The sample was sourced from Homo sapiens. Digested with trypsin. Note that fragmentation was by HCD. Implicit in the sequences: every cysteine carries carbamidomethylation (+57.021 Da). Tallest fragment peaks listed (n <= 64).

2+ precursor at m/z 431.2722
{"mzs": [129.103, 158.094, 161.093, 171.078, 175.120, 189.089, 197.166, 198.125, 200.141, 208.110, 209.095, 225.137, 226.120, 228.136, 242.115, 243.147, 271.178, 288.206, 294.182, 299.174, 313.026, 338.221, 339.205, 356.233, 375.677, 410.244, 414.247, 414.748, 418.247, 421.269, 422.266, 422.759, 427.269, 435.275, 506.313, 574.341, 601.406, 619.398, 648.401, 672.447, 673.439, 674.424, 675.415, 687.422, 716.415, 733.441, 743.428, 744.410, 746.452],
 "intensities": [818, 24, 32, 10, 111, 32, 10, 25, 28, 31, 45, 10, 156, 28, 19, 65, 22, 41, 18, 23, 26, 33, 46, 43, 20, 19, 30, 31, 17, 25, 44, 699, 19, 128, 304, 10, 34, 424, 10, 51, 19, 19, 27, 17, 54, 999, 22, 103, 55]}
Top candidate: KNLAFLR [secure, 99%]
Mods: none
Elemental formula: C40H68N12O9
From protein: Rho guanine nucleotide exchange factor 38 (ARHGEF38, Q9NXL2)
Residues: 17-23
Protein's organism: Homo sapiens
Peak assignments:
mz,ion
175.120,y1
288.206,y2
435.275,y3
506.313,y4
619.398,y5
733.441,y6
243.147,b2
356.233,b3
427.269,b4
574.341,b5
687.422,b6
158.094,y1-17
271.178,y2-17
418.247,y3-17
716.415,y6-17
225.137,b2-18
226.120,b2-17
338.221,b3-18
339.205,b3-17
410.244,b4-17
422.266,precursor-18(2+)
422.759,precursor-17(2+)
200.141,internal NL-28
228.136,internal NL
299.174,internal NLA